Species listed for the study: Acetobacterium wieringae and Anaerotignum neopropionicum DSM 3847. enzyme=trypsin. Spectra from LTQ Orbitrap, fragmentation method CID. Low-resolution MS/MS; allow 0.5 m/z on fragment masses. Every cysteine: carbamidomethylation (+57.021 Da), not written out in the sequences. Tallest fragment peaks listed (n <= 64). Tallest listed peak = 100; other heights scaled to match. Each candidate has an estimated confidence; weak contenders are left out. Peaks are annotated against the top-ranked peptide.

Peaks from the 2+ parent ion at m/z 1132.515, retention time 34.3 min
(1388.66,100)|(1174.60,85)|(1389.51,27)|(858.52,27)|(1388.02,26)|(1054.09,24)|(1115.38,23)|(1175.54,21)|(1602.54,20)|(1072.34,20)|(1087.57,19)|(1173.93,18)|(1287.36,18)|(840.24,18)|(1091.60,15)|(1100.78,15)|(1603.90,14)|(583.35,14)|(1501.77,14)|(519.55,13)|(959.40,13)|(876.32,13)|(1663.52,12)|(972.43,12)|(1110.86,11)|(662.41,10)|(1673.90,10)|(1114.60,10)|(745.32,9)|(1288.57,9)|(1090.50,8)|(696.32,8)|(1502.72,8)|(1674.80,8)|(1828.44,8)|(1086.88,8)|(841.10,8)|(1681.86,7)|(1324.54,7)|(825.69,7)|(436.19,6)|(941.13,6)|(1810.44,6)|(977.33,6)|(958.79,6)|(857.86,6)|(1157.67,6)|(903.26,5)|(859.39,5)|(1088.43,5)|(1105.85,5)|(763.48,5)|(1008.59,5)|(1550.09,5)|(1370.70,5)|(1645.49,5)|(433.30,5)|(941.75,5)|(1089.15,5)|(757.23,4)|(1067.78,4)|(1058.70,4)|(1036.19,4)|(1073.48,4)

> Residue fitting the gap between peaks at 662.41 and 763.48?
Peak-to-peak difference 101.07; matches threonine (T), residue mass 101.05.

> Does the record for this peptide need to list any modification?
Yes. To be listed: oxidation on M14 and oxidation on M18.

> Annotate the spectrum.
433.30: b4; 436.19: y3; 583.35: y4; 662.41: b7; 696.32: y5; 745.32: b8-18; 763.48: b8; 858.52: b9-18; 859.39: b9-18 isotope; 876.32: b9; 959.40: b10-18; 972.43: y7; 977.33: b10; 1008.59: y18-18^2; 1087.57: y8; 1088.43: y8 isotope; 1090.50: b11; 1157.67: y9-17; 1174.60: y9; 1175.54: y9 isotope; 1370.70: y11-18; 1388.66: y11; 1389.51: y11 isotope; 1501.77: y12; 1502.72: y12 isotope; 1602.54: y13; 1673.90: y14; 1674.80: y14 isotope; 1681.86: b16

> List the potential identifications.
TESDSAATITISDM(+15.99)ELFM(+15.99)NR [confident, 99%]